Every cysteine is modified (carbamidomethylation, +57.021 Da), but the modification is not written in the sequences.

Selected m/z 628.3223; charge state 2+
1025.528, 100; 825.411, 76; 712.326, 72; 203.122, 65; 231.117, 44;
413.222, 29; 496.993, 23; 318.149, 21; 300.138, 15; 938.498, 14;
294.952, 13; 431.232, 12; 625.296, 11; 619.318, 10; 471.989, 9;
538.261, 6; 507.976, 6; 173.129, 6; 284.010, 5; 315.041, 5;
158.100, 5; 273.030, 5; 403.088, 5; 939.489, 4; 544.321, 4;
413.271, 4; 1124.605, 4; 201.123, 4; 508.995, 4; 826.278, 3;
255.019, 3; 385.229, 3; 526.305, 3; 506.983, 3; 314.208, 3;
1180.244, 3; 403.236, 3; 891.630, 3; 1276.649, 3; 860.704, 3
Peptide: MVSILSSFESR
Match confidence: 99%
Other contenders: nothing close
PTMs: none
Theoretical neutral mass: 1254.6278 Da
Matched intensity: 81%
Bonds covered: 7 of 10
Protein match: Exocyst complex component 7 (EXOC7, Q9UPT5)
Location: 42-52
Neutral mass: 1254.630 Da
Assignments: 173.129 (int(SI-CO)); 201.123 (int(SI)); 203.122 (a2); 231.117 (b2); 300.138 (b3-H2O); 314.208 (int(SIL)); 318.149 (b3); 403.236 (a4); 413.222 (b4-H2O); 431.232 (b4); 526.305 (b5-H2O); 538.261 (y4); 544.321 (b5); 619.318 (precursor-H2O^2+); 625.296 (y5); 712.326 (y6); 825.411 (y7); 938.498 (y8); 1025.528 (y9); 1124.605 (y10)

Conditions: Source species: Homo sapiens. Method used for fragmentation: HCD.